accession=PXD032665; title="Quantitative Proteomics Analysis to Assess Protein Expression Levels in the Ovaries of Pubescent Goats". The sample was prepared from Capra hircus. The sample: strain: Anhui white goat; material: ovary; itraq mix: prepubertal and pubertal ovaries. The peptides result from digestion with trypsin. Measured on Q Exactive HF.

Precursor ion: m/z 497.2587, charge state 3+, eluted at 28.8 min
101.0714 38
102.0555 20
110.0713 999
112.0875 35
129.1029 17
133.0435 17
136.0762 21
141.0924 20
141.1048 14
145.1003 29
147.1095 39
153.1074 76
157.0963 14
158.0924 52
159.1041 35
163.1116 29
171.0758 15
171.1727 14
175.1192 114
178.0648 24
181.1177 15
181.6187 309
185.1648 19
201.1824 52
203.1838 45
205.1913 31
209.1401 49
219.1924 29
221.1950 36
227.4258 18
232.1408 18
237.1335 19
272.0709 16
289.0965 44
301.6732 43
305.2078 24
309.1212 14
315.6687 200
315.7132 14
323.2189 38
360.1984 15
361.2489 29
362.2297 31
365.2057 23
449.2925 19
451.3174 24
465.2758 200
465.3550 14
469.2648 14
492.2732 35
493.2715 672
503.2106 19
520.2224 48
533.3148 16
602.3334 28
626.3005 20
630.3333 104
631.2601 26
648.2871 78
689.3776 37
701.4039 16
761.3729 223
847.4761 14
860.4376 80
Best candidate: [+304.2054]-M[+57.0215]HVLQC[+57.0215]QGR
Probability: 0.90
Mods: an iTRAQ 8-plex tag on the N-terminus, carbamidomethylation on M1 and carbamidomethylation on C6; Calculated mass: 1488.7596 Da; Share of listed intensity explained: 70%; Cleavages seen: 8 of 8; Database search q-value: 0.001; Source protein: Complement component C7 (C7, A0A452EW20); Location: 745-753; Taxon: Capra hircus; Observed mass: 1488.754 Da
Fragment matches:
mz,ion
110.0713,immonium H
493.2715,b1
761.3729,y6
315.6687,b2^2+
465.2758,a1
175.1192,y1
630.3333,b2
860.4376,y7
648.2871,y5
158.0924,y1-NH3
209.1401,int(HV-CO)
520.2224,y4
289.0965,int(QC[+57.0215])
101.0714,immonium Q
112.0875,immonium R-NH3
602.3334,a2
631.2601,y5-NH3
365.2057,b3^2+
237.1335,int(HV)
503.2106,y4-NH3
232.1408,y2
133.0435,immonium C(cam)
701.4039,a3
360.1984,y3